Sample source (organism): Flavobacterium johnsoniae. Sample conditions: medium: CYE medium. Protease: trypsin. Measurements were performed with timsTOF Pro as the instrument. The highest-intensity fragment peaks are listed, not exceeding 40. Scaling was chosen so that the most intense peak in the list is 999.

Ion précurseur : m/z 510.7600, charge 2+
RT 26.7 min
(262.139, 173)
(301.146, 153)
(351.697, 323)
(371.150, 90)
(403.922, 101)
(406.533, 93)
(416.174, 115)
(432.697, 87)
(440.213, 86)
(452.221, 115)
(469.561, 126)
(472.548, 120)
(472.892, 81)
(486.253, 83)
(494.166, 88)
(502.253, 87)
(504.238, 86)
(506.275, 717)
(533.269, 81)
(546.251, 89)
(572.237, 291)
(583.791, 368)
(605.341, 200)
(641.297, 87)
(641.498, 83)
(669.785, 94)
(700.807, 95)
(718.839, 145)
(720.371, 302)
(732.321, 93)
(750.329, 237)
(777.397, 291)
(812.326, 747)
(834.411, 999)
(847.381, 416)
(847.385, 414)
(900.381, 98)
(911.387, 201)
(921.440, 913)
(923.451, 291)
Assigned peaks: 301.146 b4, 416.174 b5, 452.221 y9-18^2, 502.253 prec-17^2, 506.275 y4, 605.341 y5, 720.371 y6, 777.397 y7, 834.411 y8, 921.440 y9
Suggested sequence: VSGGDVMLSR - confident
Chemical formula: C41H73N13O15S; Theoretical neutral mass: 1019.5070 Da